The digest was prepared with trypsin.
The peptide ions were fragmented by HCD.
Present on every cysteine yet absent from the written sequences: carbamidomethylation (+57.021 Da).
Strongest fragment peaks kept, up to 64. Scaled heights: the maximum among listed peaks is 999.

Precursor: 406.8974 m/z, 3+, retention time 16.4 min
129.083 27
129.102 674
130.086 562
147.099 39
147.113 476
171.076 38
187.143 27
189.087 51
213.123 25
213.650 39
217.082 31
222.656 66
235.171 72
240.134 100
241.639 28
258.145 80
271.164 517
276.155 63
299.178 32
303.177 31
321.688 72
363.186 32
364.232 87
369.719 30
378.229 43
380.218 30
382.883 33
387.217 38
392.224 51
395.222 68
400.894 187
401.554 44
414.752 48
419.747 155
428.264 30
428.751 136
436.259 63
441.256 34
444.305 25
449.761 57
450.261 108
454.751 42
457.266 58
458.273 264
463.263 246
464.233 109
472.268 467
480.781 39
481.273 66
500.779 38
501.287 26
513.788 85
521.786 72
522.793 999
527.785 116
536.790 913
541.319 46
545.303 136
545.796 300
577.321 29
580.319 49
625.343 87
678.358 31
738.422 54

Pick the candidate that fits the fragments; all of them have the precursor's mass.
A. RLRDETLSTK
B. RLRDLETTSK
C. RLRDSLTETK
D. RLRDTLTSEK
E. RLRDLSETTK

Chosen: D (RLRDTLTSEK).

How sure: 0.99
Annotated peaks:
129.102: y1-18
130.086: y1-17
147.113: y1
171.076: internal-TS-18
189.087: internal-TS
213.650: b3^2
217.082: internal-DT
258.145: y2-18
271.164: b4^2
276.155: y2
321.688: b5^2
363.186: y3
369.719: b6-17^2
378.229: b6^2
400.894: precursor-18^3
419.747: b7-18^2
428.751: b7^2
463.263: b8-18^2
464.233: y4
472.268: b8^2
522.793: y9-18^2
527.785: b9-18^2
536.790: b9^2
541.319: b4
577.321: y5
625.343: b5-17
678.358: y6
738.422: b6-17